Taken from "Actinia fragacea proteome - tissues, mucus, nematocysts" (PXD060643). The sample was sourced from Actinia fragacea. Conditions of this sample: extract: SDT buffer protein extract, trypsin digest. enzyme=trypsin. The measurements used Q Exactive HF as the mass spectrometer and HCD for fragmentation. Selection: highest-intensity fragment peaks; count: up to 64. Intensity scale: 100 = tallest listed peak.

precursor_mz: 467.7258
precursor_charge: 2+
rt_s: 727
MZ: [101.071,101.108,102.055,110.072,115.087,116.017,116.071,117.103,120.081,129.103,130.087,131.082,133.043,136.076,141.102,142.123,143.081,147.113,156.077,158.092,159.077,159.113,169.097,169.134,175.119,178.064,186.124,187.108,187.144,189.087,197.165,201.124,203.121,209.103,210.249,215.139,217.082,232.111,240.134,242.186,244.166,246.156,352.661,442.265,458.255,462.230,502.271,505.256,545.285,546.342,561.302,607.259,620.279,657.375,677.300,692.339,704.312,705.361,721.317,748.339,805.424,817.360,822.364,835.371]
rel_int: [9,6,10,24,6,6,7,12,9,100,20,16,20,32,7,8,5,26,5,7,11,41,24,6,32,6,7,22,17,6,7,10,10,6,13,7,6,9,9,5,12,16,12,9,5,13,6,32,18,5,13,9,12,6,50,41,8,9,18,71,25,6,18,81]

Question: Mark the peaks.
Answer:
y1 +R: 175.119
y4 +C(+57.02)AV: 505.256
y5 +D: 620.279
y6 +G: 677.300
y7 +A: 748.339
y8 +S: 835.371
b2 +VS: 187.108
y1-NH3: 158.092
y8-H2O: 817.360
b2-H2O: 169.097
b3-H2O: 240.134
a2: 159.113
C(cam) immonium: 133.043

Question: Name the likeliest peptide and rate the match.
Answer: VSAGDC(+57.02)AVR - high

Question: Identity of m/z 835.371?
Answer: That's y8 at m/z 835.371, in other words the last 8 residues (SAGDCAVR), charge 1+.

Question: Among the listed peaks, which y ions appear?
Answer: y1, y4, y5, y6, y7 and y8.